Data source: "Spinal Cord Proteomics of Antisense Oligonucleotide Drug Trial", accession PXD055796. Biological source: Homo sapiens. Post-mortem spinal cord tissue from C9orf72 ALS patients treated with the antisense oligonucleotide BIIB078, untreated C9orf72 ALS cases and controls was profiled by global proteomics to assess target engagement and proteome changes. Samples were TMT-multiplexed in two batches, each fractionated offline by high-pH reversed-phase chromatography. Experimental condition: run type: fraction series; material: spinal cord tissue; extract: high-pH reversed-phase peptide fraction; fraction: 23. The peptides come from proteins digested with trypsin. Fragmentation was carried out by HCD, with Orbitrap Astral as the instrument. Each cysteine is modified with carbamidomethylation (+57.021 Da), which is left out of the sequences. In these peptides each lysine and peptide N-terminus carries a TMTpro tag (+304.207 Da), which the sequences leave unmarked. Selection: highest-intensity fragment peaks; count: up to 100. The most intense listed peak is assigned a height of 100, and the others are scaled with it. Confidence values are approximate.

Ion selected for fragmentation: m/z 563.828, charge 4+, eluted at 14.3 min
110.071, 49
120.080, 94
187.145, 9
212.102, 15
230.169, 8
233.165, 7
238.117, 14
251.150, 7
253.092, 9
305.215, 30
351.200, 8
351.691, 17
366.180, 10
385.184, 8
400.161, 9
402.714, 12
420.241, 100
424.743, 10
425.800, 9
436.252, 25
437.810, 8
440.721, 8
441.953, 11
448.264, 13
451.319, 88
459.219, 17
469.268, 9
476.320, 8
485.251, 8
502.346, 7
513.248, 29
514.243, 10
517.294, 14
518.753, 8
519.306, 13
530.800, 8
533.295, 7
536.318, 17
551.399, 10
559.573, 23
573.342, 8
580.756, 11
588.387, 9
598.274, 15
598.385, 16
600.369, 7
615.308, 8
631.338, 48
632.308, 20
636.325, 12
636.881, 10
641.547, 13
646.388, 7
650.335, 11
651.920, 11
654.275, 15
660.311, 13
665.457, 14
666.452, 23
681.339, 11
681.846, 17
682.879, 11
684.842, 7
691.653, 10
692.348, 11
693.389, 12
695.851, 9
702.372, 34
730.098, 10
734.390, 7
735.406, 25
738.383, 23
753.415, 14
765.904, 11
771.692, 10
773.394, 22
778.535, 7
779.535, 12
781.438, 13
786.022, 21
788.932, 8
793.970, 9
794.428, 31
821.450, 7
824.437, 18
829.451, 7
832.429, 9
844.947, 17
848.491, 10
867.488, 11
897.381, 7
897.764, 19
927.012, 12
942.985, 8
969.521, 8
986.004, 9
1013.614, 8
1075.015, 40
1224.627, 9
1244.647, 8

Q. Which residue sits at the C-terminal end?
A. Lysine, i.e. K.

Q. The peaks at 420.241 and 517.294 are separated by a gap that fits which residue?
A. The two peaks differ by 97.053; this matches proline (P), residue mass 97.053.

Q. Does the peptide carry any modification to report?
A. Nope.

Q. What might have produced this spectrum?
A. DPNAFLFDHLLTLK (99%)

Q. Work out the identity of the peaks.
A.
imm H	110.07
imm F	120.08
tag ion	305.22
internal DHL	366.18
internal FDH	400.16
b1	420.24
y1	451.32
internal LFDH	513.25
b2	517.29
prec-NH3++++	559.57
b3	631.34
y8-H2O++	636.88
y3	665.46
b9++	681.34
b9++ 13C	681.85
b4	702.37
y4	778.54
b11++	794.43
b12++	844.95
b8	1224.63

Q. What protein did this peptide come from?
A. Eukaryotic translation initiation factor 3 subunit M (EIF3M, Q7L2H7), residues 214 to 227.

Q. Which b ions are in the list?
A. b1, b2, b3, b4, b8, b9, b11 and b12.

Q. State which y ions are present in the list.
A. y1, y3 and y4.